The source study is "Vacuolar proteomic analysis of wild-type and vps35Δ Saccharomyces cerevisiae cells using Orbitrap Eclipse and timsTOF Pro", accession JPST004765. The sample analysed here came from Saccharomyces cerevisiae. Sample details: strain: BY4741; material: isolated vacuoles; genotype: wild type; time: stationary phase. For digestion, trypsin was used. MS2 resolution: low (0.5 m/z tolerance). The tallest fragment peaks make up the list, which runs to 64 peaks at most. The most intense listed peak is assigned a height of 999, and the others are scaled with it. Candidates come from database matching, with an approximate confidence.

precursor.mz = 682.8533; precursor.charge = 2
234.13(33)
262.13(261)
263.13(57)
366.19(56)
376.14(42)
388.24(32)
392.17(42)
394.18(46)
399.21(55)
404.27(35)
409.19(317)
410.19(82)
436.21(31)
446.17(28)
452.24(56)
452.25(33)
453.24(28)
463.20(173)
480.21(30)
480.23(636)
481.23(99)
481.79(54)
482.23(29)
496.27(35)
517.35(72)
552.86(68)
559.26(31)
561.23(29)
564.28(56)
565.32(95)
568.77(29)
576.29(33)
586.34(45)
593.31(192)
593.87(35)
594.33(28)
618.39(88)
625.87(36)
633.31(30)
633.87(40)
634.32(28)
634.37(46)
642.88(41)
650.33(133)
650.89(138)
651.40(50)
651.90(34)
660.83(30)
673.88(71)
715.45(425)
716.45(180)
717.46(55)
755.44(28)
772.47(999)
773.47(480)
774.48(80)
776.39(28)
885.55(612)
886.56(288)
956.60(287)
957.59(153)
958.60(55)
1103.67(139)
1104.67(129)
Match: NM[+15.9949]FALGPTLQTR
Match confidence: 99%
Also possible: none
Formula: C59H97N17O18S; Calculated mass: 1363.6918 Da; Mass error: +0.2 ppm; Explained intensity: 79%; Cleavages seen: 9 of 11; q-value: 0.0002; Protein: Endopolyphosphatase (PPN1, Q04119); Residues: 231-242; Cleavage: one end was not made by the enzyme; Stretches of unproven order: Q10-R12
Explained peaks:
| m/z | ion |
|---|---|
| 234.13 | a2 |
| 262.13 | b2 |
| 392.17 | b3-NH3 |
| 404.27 | y3 |
| 409.19 | b3 |
| 410.19 | b3+i |
| 452.24 | a4 |
| 463.20 | b4-NH3 |
| 480.23 | b4 |
| 481.23 | b4+i |
| 517.35 | y4 |
| 565.32 | a5 |
| 576.29 | b5-NH3 |
| 593.31 | b5 |
| 618.39 | y5 |
| 625.87 | y11^2 |
| 633.31 | b6-NH3 |
| 650.33 | b6 |
| 673.88 | prec-H2O^2 |
| 715.45 | y6 |
| 716.45 | y6+i |
| 755.44 | y7-NH3 |
| 772.47 | y7 |
| 773.47 | y7+i |
| 885.55 | y8 |
| 886.56 | y8+i |
| 956.60 | y9 |
| 957.59 | y9+i |
| 1103.67 | y10 |